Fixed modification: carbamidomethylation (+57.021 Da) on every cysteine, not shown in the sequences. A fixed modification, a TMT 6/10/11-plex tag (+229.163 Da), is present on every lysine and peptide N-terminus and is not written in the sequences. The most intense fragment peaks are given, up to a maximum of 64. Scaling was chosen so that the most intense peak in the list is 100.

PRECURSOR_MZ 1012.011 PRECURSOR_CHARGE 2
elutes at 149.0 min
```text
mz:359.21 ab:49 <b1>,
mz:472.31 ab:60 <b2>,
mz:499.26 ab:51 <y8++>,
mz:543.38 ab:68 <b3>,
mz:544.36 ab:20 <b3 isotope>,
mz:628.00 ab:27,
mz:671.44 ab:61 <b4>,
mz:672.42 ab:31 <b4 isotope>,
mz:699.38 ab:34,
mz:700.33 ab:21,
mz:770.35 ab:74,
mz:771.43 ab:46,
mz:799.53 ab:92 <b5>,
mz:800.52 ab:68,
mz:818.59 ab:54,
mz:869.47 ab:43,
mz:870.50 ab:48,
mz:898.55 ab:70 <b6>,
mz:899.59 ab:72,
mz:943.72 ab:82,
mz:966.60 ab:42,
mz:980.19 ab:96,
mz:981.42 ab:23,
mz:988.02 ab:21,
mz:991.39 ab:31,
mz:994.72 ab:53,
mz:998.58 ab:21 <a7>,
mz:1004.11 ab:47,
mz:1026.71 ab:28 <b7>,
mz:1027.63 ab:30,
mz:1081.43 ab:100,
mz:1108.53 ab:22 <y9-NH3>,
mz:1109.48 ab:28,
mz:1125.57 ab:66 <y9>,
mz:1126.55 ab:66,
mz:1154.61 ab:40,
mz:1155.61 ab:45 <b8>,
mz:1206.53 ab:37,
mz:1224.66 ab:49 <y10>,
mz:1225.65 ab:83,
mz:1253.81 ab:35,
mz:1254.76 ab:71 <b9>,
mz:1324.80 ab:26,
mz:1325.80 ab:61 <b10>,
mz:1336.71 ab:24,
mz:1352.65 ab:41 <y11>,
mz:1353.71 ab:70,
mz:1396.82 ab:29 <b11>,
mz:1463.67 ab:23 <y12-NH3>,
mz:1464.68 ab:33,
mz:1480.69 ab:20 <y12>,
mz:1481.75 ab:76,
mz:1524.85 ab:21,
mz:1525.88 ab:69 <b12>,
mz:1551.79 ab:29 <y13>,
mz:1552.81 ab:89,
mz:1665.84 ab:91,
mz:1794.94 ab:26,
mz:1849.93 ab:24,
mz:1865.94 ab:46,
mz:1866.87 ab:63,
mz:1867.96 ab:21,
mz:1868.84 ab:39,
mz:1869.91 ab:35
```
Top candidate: ELAQQVQQ[Deamidated]VAAEYCR
Probability correct: 30%
Next best: ELAQQVQ[Deamidated]QVAAEYCR [20%]
The peaks do not settle the modification site.
Observed mass: 2022.007 Da

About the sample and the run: The biological source of the sample is Homo sapiens. Sample details: run type: fraction series; strain: Jurkat; material: cells; health: T-cell acute lymphoblastic leukemia cell line; time: 4 hours; tmt channels: vehicle (DMSO) x3, ALV1 1 µM, ALV2 1 µM; fraction: 24. The protease used was trypsin. Instrument used: Orbitrap Fusion Lumos. Fragmentation used: CID. Fragment m/z values are accurate only to about 0.5.